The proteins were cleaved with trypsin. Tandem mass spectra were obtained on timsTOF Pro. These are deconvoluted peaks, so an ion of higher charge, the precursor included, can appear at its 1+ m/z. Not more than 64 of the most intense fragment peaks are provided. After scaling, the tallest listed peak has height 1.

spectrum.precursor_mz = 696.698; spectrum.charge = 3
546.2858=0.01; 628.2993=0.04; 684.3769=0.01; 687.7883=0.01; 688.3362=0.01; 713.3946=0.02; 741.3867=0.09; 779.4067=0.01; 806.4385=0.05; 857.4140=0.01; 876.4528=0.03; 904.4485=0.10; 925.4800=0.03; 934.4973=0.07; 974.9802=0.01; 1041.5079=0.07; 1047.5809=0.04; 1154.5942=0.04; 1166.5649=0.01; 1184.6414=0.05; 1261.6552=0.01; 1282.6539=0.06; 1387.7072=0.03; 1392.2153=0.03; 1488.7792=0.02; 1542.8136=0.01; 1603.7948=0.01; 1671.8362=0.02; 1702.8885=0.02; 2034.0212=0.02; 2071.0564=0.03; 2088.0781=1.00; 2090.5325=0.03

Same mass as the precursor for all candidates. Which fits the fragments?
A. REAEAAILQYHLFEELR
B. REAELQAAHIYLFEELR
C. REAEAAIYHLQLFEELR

C = REAEAAIYHLQLFEELR. b and y ions that find a matching peak: 7 for A, 5 for B and 13 for C.

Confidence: almost certain
Peak annotations: y_4 546.2858; b_6 628.2993; a_7 713.3946; b_7 741.3867; y_6 806.4385; a_8 876.4528; b_8 904.4485; y_7 934.4973; b_9 1041.5079; y_8 1047.5809; b_10 1154.5942; y_9 1184.6414; b_11 1282.6539; b_13 1542.8136; b_14 1671.8362; p 2088.0781